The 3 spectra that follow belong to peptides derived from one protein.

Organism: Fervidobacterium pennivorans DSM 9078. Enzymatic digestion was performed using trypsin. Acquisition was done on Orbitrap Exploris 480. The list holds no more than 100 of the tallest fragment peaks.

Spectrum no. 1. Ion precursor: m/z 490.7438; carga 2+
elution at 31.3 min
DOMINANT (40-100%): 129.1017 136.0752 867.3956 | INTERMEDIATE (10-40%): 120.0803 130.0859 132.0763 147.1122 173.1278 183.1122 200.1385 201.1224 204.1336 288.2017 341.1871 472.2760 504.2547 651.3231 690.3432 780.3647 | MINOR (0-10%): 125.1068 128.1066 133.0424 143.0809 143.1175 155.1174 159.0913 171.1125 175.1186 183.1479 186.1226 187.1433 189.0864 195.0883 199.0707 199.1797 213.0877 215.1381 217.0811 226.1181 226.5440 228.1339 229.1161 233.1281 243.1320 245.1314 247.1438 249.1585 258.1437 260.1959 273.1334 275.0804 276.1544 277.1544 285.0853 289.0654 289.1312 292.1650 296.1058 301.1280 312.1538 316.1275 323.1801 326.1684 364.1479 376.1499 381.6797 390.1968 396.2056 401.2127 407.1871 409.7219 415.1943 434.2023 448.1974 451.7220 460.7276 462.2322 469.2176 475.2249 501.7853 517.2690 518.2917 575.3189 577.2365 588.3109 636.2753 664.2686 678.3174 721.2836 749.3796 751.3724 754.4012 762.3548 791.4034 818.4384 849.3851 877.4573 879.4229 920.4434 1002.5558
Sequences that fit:
1) LSEFYHGK - 0.99
Fragment annotation: 147.1122 -> y1, 204.1336 -> y2, 504.2547 -> y4, 651.3231 -> y5, 326.1684 -> y5²⁺, 780.3647 -> y6, 867.3956 -> y7, 434.2023 -> y7²⁺, 201.1224 -> b2, 129.1017 -> y1-H2O, 130.0859 -> y1-NH3, 186.1226 -> y2-H2O, 323.1801 -> y3-H2O, 762.3548 -> y6-H2O, 381.6797 -> y6-H2O²⁺, 849.3851 -> y7-H2O, 183.1122 -> b2-H2O, 312.1538 -> b3-H2O, 173.1278 -> a2, 189.0864 -> internal SE-CO, 195.0883 -> internal HG, 199.0707 -> internal SE-H2O, 217.0811 -> internal SE, 273.1334 -> internal YH-CO, 301.1280 -> internal YH, 364.1479 -> internal SEF, 448.1974 -> internal FYH, 577.2365 -> internal EFYH, 120.0803 -> immonium F, 136.0752 -> immonium Y

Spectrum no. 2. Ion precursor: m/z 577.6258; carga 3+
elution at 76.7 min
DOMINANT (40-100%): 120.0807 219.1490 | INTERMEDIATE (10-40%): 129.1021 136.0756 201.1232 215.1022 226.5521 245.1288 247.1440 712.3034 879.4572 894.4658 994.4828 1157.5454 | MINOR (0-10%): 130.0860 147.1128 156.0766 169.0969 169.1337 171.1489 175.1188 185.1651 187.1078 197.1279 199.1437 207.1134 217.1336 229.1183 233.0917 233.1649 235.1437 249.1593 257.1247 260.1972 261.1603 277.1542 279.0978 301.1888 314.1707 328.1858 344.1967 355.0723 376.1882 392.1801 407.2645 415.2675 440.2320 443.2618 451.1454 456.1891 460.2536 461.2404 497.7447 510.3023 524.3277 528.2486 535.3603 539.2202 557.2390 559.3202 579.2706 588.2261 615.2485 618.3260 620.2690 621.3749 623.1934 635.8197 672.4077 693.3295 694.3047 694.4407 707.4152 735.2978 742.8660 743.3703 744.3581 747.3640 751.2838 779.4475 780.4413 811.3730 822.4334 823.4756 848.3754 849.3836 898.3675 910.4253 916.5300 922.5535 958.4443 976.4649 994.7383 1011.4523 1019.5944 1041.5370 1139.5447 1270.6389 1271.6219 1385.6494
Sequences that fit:
1) FVVDIYDGDGDKFLK - 0.99
Fragment annotation: 147.1128 -> y1, 260.1972 -> y2, 407.2645 -> y3, 535.3603 -> y4, 707.4152 -> y6, 822.4334 -> y7, 879.4572 -> y8, 440.2320 -> y8²⁺, 994.4828 -> y9, 497.7447 -> y9²⁺, 1157.5454 -> y10, 579.2706 -> y10²⁺, 1270.6389 -> y11, 635.8197 -> y11²⁺, 1385.6494 -> y12, 693.3295 -> y12²⁺, 742.8660 -> y13²⁺, 247.1440 -> b2, 461.2404 -> b4, 129.1021 -> y1-H2O, 130.0860 -> y1-NH3, 976.4649 -> y9-H2O, 1139.5447 -> y10-H2O, 219.1490 -> a2, 171.1489 -> internal VV-CO, 187.1078 -> internal VD-CO, 199.1437 -> internal VV, 201.1232 -> internal DI-CO, 215.1022 -> internal VD, 229.1183 -> internal DI, 233.1649 -> internal FL-CO, 249.1593 -> internal IY-CO, 261.1603 -> internal FL, 277.1542 -> internal IY, 279.0978 -> internal YD, 314.1707 -> internal VVD, 328.1858 -> internal VDI, 392.1801 -> internal DIY, 451.1454 -> internal YDGD, 120.0807 -> immonium F, 136.0756 -> immonium Y, 743.3703 -> y13²⁺ iso1

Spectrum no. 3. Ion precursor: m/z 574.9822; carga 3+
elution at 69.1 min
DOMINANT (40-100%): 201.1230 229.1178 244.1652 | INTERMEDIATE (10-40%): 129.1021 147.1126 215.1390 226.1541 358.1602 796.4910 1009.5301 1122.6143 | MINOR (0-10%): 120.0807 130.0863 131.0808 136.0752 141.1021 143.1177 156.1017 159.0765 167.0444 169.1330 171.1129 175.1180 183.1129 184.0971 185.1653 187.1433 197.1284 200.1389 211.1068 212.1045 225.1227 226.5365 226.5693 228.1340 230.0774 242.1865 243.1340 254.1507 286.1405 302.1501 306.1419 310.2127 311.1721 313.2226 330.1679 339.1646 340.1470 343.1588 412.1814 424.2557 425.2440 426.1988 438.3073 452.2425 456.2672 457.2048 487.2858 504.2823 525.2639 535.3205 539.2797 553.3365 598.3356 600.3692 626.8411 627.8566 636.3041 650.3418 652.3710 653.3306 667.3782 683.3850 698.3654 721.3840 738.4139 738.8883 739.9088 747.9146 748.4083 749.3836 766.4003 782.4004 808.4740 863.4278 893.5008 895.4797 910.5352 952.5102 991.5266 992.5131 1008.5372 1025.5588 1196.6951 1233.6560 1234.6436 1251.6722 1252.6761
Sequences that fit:
1) DLEIGGLDNPVIKDPK - 0.99
Fragment annotation: 147.1126 -> y1, 244.1652 -> y2, 487.2858 -> y4, 600.3692 -> y5, 796.4910 -> y7, 910.5352 -> y8, 1025.5588 -> y9, 598.3356 -> y11²⁺, 1252.6761 -> y12, 626.8411 -> y12²⁺, 683.3850 -> y13²⁺, 747.9146 -> y14²⁺, 229.1178 -> b2, 358.1602 -> b3, 698.3654 -> b7, 129.1021 -> y1-H2O, 130.0863 -> y1-NH3, 226.1541 -> y2-H2O, 893.5008 -> y8-NH3, 1008.5372 -> y9-NH3, 504.2823 -> y9-H2O²⁺, 211.1068 -> b2-H2O, 340.1470 -> b3-H2O, 201.1230 -> a2, 330.1679 -> a3, 143.1177 -> internal IG-CO, 169.1330 -> internal PV-CO, 171.1129 -> internal IG, 197.1284 -> internal PV, 212.1045 -> internal NP, 215.1390 -> internal LE-CO, 225.1227 -> internal LE-H2O, 228.1340 -> internal IGG, 230.0774 -> internal DN, 242.1865 -> internal IK, 243.1340 -> internal LE, 286.1405 -> internal GLD, 310.2127 -> internal PVI, 311.1721 -> internal NPV, 343.1588 -> internal LDN, 424.2557 -> internal NPVI, 426.1988 -> internal DNPV, 438.3073 -> internal PVIK, 553.3365 -> internal PVIKD

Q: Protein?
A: CRISPR system Cms endoribonuclease Csm3 (Ferpe_1552, H9UDM6).

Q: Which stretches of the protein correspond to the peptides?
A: DLEIGGLDNPVIKDPK (30-45), LSEFYHGK (62-69), FVVDIYDGDGDKFLK (164-178).

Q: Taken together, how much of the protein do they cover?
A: 39 of the 241 residues, or 16%.